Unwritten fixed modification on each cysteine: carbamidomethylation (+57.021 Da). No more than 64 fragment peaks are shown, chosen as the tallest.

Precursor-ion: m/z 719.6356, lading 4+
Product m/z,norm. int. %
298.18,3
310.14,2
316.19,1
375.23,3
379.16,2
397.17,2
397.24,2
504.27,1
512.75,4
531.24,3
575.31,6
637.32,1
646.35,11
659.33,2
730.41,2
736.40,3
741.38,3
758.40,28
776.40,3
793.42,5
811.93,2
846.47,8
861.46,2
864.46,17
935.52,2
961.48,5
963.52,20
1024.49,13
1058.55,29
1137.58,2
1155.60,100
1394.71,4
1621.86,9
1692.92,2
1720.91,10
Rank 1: KVTSENVPPKQEGVGAVPPDSLAAESIR
Reliability: 0.90
Modifications: none | Elemental formula: C124H207N35O43 | Precursor mass error: +1.6 ppm | Intensity explained: 73% | Backbone bonds with an ion: 12 of 27 | From protein: Uncharacterized protein (SMACR_06294, A0A8S9A3K9) | Position in protein: 4-31 | Protein's organism: Sordaria macrospora
What each peak is:
mz,ion
375.23,y3
504.27,y4
575.31,y5
646.35,y6
846.47,y8
961.48,y9
1058.55,y10
1155.60,y11
659.33,b6
758.40,b7
1394.71,b13
1621.86,b16
1720.91,b17
1137.58,y11-H2O
741.38,b7-NH3
730.41,a7
1692.92,a17
310.14,PPD internal
397.17,PPDS internal

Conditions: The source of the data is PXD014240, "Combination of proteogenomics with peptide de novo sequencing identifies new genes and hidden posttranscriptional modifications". Taxonomy: Sordaria macrospora. The peptides come from proteins digested with trypsin.